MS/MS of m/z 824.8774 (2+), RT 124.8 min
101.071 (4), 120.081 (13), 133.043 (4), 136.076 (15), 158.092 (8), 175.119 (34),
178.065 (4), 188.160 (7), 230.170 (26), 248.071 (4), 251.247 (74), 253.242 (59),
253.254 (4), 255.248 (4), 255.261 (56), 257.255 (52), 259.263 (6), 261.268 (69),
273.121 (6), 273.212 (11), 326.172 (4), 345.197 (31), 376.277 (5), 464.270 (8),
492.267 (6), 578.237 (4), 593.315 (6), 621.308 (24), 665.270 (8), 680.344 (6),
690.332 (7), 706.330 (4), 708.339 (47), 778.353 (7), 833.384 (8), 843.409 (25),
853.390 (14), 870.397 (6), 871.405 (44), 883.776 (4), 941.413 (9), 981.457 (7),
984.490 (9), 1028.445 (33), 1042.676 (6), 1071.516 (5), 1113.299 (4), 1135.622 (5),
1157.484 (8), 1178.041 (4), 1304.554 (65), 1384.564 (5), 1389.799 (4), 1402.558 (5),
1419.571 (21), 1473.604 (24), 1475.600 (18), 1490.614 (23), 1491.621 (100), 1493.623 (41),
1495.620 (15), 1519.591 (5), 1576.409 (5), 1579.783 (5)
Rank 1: [+229.1629]-DFESYISC[+57.0215]QDR
Conf.: confident
Molecular formula: C67[13C]4H106N17[15N]O25S | Monoisotopic mass: 1647.7402 Da | Mass error: +0.0 ppm | From protein: Alpha-1,4 glucan phosphorylase (MGAL_10B047227, A0A8B6CW94) | Neutral mass: 1647.740 Da
Ion assignments: 1304.554 y10; 708.339 b4; 871.405 b5; 175.119 y1; 1028.445 y8; 345.197 b1; 230.170 tag ion; 843.409 a5; 621.308 b3; 136.076 imm. Y; 853.390 b5-H2O; 120.081 imm. F; 984.490 b6; 941.413 y7; 665.270 y5; 464.270 a2; 158.092 y1-NH3; 1157.484 y9; 690.332 b4-H2O; 778.353 y6; 273.121 y2-NH3; 680.344 a4; 492.267 b2; 593.315 a3; 1071.516 b7; 578.237 y4; 101.071 imm. Q; 133.043 imm. C(cam)

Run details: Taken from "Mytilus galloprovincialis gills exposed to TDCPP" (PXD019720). Species: Mytilus galloprovincialis. Sample details: run type: fraction series; material: gills; mixed conditions: control, solvent control (acetone) and TDCPP 10 µg/L at 7 and 28 days; extract: high pH reversed-phase peptide fraction; fraction: fraction 3. The proteins were cleaved with trypsin. Which instrument? LTQ Orbitrap Elite.